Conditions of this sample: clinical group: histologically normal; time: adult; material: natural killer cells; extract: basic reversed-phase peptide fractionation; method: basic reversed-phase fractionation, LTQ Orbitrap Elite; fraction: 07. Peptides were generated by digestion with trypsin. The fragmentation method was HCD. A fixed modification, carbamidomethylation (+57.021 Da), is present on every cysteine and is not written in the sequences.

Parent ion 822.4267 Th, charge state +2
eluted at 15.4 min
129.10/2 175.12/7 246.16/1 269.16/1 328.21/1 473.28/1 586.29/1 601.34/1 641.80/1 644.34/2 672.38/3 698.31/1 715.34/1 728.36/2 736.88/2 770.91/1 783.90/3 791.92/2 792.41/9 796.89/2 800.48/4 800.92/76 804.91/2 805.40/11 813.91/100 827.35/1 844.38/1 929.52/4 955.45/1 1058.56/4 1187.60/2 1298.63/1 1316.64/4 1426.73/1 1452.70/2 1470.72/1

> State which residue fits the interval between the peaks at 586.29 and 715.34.
The interval measures 129.05 and matches glutamate (E), residue mass 129.04.

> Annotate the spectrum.
ion	m/z
y1 +R	175.12
y2 +A	246.16
y4 +QV	473.28
y5 +Q	601.34
y6 +A	672.38
y7 +K	800.48
y8 +E	929.52
y9 +E	1058.56
y10 +E	1187.60
y11 +E	1316.64
y12++ +R	736.88
b2 +[Carbamyl]-KR	328.21
b4 +EE	586.29
b5 +E	715.34
b6 +E	844.38
y11-H2O	1298.63
y12-NH3++	728.36
b5-NH3	698.31
b6-NH3	827.35
b7-NH3	955.45
b10-NH3++	641.80
b12-NH3	1452.70
precursor-NH3++	813.91

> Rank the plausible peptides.
[Carbamyl]-KREEEEKAQQVAR
Certainty: 99%

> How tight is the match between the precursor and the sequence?
Since the calculated m/z is 822.4266, the error works out to +0.1 ppm.